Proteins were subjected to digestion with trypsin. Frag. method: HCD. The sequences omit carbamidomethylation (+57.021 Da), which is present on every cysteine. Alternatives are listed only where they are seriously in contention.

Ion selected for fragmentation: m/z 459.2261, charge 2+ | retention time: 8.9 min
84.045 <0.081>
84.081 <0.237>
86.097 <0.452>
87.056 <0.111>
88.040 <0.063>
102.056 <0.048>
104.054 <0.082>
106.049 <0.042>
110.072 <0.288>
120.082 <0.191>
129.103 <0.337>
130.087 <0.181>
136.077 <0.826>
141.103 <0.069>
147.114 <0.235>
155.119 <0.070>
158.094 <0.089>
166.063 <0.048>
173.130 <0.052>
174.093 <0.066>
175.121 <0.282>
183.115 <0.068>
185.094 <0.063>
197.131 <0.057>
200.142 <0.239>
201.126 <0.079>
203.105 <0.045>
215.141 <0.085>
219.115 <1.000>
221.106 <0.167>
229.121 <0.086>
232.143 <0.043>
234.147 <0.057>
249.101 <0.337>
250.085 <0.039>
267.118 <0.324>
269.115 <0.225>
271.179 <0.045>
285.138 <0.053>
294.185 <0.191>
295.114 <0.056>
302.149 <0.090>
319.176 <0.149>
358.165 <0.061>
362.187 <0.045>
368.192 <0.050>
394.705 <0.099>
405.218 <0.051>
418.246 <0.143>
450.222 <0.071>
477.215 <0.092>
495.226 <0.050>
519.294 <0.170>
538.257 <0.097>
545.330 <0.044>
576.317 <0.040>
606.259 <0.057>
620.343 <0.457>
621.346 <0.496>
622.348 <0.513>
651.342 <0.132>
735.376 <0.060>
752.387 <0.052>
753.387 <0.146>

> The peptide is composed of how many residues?
Residue count: 7.

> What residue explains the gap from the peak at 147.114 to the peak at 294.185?
gap=147.071; residue=phenylalanine (F); residue mass=147.068

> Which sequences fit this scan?
- EHIDEFK (high)

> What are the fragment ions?
Imm-E-18 = 84.045 | Imm-K-17 = 84.081 | Imm-L/I = 86.097 | Imm-D = 88.040 | a1 = 102.056 | Imm-H = 110.072 | Imm-F = 120.082 | y1-18 = 129.103 | y1-17 = 130.087 | y1 = 147.114 | b2-18 = 249.101 | y2 = 294.185 | internal IDE = 358.165 | b3-18 = 362.187 | y6(2+) = 394.705 | y3-18 = 405.218 | parent-18(2+) = 450.222 | b4-18 = 477.215 | b4 = 495.226 | y4 = 538.257 | b5-18 = 606.259 | y5 = 651.342